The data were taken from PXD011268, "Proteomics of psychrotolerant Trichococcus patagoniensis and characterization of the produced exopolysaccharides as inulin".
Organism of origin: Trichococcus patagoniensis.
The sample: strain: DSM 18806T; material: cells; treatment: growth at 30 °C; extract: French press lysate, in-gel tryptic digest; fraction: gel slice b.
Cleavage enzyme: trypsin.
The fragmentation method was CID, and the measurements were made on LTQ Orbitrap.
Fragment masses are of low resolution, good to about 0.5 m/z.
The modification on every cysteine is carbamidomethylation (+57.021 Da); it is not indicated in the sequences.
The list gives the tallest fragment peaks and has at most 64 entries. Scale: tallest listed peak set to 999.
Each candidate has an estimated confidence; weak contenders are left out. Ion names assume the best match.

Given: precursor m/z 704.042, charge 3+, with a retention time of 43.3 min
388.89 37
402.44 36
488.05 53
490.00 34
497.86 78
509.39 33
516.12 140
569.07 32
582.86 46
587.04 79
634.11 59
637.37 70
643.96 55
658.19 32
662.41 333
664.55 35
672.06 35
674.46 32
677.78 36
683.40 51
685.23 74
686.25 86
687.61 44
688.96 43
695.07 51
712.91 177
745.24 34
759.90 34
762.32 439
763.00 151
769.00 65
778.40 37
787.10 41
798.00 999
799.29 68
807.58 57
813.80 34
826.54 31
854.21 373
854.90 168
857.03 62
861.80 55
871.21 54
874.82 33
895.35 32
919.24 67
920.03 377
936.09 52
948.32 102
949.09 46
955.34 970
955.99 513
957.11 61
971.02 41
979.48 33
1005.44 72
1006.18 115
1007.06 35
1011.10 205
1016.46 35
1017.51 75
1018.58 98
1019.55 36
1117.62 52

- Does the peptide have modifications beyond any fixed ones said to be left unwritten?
  No, there is none to report.

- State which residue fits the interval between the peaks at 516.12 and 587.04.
  A residue mass of 71.04, that of alanine (A), matches the observed gap of 70.92.

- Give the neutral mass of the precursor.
  2109.104 Da [(m/z − 1.00728) × 3].

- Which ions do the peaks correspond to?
  662.41	y11(2+)
712.91	y12(2+) +T
762.32	y13(2+) +V
798.00	y14(2+) +A
854.21	y15(2+) +L
920.03	y16(2+) +M
955.34	y17(2+) +A
1006.18	y18(2+) +T
516.12	b5
587.04	b6 +A
686.25	b7 +V
745.24	y6-H2O

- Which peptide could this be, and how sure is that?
  VTAMLAVTGLNEFAERYPK (confident, 99%)

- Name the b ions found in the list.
  b5, b6 and b7.

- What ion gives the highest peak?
  The ion at m/z 798.00 is y14(2+), corresponding to the last 14 residues (AVTGLNEFAERYPK), charge 2+.

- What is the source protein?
  Putative spermidine/putrescine transport system ATP-binding protein (C8U37_11316, A0A2T5IIE2), residues 115 to 133.

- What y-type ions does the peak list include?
  y11, y12, y13, y14, y15, y16, y17 and y18.